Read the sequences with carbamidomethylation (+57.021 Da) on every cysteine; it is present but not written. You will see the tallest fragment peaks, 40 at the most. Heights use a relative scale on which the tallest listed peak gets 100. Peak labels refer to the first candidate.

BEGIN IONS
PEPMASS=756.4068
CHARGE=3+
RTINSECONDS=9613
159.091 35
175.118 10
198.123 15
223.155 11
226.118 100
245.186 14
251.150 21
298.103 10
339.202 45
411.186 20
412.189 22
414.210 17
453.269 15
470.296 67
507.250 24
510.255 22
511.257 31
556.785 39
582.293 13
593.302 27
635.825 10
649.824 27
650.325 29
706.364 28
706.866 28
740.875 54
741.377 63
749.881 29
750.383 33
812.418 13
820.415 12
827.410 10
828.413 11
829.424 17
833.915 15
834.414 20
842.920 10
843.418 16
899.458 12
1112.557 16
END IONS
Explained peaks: imm W = 159.091; PQ-CO internal = 198.123; a2 = 223.155; PQ internal = 226.118; y2 = 245.186; b2 = 251.150; IPQ internal = 339.202; b7++ = 414.210; y4-NH3 = 453.269; y4 = 470.296; b8++ = 507.250; b9++ = 556.785; b5 = 593.302; b10++ = 649.824; b10++ iso1 = 650.325; b11++ = 706.364; b11++ iso1 = 706.866; b12-H2O++ = 740.875; b12-H2O++ iso1 = 741.377; b12++ = 749.881; b12++ iso1 = 750.383; b7 = 827.410; b13-H2O++ = 833.915; b13-NH3++ = 834.414; b13++ = 842.920; b13++ iso1 = 843.418; b14++ = 899.458; b9 = 1112.557
Suggested sequence: HLDQVPHWVWLSWIPQLL (confident, 99%)
Chemical formula: C112H159N27O24
Error: -2.9 ppm
Explained intensity: 81%
Measured neutral mass: 2266.199 Da

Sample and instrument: The sample is from Arabidopsis thaliana. Enzymatic digestion was performed using trypsin.